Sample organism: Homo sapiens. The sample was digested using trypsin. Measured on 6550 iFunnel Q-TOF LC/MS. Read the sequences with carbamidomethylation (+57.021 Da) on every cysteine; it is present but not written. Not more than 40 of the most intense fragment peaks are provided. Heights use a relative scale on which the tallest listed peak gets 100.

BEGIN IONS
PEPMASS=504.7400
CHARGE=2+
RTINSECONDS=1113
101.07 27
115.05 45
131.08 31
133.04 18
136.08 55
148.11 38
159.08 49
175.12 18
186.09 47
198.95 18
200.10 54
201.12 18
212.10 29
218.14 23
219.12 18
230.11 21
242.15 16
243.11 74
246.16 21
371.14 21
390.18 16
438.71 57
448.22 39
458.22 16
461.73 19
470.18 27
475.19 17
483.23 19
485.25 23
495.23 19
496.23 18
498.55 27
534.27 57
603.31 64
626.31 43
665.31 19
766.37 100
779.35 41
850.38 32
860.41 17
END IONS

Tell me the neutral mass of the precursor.
The value is 1007.465 Da, the product of (m/z − 1.00728) and 2.

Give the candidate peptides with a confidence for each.
[Carbamyl]-AQYDELAR
Posterior probability: 0.85
Close rivals: none of these (confidence 0.15)

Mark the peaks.
m/z 766.37: y6
m/z 243.11: b2
m/z 603.31: y5
m/z 438.71: y7-H2O^2
m/z 136.08: immonium Y
m/z 115.05: b1
m/z 101.07: immonium Q
m/z 246.16: y2
m/z 175.12: y1
m/z 496.23: precursor-NH3^2

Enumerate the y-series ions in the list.
y1, y2, y5 and y6.

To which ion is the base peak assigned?
At m/z 766.37: y6, corresponding to the last 6 residues (YDELAR), charge 1+.

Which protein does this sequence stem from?
Keratin, type I cytoskeletal 18 (KRT18, P05783), residues 254 to 261.

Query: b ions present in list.
b1 and b2.